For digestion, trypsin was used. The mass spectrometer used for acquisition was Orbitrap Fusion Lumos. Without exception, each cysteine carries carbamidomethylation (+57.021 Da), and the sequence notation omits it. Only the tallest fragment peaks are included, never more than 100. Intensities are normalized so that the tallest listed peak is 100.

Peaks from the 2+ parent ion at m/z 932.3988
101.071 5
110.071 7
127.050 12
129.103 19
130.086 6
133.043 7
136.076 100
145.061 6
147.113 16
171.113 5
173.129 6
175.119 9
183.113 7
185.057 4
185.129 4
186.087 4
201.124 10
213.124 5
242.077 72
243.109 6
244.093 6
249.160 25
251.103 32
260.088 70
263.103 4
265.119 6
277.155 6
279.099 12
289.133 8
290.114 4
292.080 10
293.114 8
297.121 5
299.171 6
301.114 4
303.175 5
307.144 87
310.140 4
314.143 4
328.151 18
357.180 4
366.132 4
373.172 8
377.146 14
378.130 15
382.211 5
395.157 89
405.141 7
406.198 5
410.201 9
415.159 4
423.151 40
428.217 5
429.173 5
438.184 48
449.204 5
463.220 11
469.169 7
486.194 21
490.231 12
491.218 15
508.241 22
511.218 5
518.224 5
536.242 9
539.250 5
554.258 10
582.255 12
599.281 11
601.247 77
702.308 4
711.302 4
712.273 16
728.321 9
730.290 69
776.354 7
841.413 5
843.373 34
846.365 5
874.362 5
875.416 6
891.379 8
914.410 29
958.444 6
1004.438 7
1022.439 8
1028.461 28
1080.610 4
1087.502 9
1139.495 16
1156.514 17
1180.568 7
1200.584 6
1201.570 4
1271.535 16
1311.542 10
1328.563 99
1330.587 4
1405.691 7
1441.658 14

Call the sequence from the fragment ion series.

With a charge of 2+, the precursor at m/z 932.3988 amounts to 1862.783 Da as a neutral molecule.

Series: y; read from: C-terminus; start: water plus a proton (19.018):
y1 147.113: +128.095 = K
y2 307.144: +160.031 = C(+57.02)
y3 438.184: +131.040 = M
y4 601.247: +163.063 = Y
y5 730.290: +129.043 = E
y6 843.373: +113.083 = L/I
y7 914.410: +71.037 = A
y8 1028.461: +114.051 = N
y9 1156.514: +128.053 = Q
y10 1271.535: +115.021 = D
y11 1328.563: +57.028 = G
y12 1441.658: +113.095 = L/I
Final y -> MH+: 422.13 = an open gap

The b-ion series, read from the N-terminus, with a start of 1.007 (one proton):
b2 145.061: +144.054 = a gap consistent with G + S
b3 260.088: +115.027 = D
b4 423.151: +163.063 = Y

The steps fix {144.054}DYLGDQNALEYMCK, where a mass stands for residues that they leave open. Read L as L or I.

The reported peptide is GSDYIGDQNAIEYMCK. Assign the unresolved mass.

- GS: calculated 144.053, observed 144.054
Whole peptide: calculated 1862.782 Da, measured 1862.783.

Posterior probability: 99%
Peaks accounted for: 101.071 -> immonium Q, 127.050 -> b2-H2O, 129.103 -> y1-H2O, 130.086 -> y1-NH3, 133.043 -> immonium C(cam), 136.076 -> immonium Y, 145.061 -> b2, 147.113 -> y1, 171.113 -> int. IG, 185.129 -> int. AI, 186.087 -> int. NA, 242.077 -> b3-H2O, 243.109 -> int. QN, 244.093 -> int. DQ, 249.160 -> int. YI-CO, 251.103 -> int. DY-CO, 260.088 -> b3, 265.119 -> int. EY-CO, 277.155 -> int. YI, 279.099 -> int. DY, 289.133 -> y2-H2O, 290.114 -> y2-NH3, 292.080 -> int. MC, 293.114 -> int. EY, 299.171 -> int. NAI, 301.114 -> int. GDQ, 307.144 -> y2, 366.132 -> int. SDY, 395.157 -> a4, 405.141 -> b4-H2O, 406.198 -> int. IEY, 415.159 -> int. GDQN, 423.151 -> b4, 428.217 -> int. NAIE, 429.173 -> int. DQNA, 438.184 -> y3, 449.204 -> int. DYIG, 518.224 -> b5-H2O, 601.247 -> y4, 712.273 -> y5-H2O, 730.290 -> y5, 843.373 -> y6, 914.410 -> y7, 1028.461 -> y8, 1139.495 -> y9-NH3, 1156.514 -> y9, 1271.535 -> y10, 1311.542 -> y11-NH3, 1328.563 -> y11, 1441.658 -> y12